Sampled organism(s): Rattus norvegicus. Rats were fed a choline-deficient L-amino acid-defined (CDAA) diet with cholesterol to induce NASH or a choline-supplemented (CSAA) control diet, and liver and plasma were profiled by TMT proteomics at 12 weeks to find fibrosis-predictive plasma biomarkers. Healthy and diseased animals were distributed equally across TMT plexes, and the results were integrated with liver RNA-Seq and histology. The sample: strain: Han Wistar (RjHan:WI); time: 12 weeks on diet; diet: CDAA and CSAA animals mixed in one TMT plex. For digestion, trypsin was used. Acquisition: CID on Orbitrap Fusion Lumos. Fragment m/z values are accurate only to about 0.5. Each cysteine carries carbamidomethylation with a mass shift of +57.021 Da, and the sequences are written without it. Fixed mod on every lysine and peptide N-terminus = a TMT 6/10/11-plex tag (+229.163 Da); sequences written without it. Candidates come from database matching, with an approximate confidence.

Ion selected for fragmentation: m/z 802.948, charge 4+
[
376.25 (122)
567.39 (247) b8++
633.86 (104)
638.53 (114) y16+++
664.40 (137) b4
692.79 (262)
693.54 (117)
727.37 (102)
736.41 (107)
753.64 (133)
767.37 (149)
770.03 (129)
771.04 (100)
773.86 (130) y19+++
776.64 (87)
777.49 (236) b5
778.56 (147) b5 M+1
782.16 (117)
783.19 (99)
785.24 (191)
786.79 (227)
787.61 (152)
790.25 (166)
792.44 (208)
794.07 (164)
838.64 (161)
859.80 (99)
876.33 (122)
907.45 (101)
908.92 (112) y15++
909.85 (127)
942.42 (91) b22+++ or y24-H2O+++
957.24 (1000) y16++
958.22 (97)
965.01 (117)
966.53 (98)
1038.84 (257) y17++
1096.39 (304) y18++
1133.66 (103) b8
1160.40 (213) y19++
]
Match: HILAILQDYPSLRPPIDHLCELLPR (90%)
Modified residues: only the fixed ones
Calculated mass: 3207.7793 Da
Bond coverage: 7 of 24
From protein: NADPH--cytochrome P450 reductase (Por, P00388)
Organism: Rattus norvegicus
Observed mass: 3207.763 Da
Order taken from the database: H1-A4, S11-R25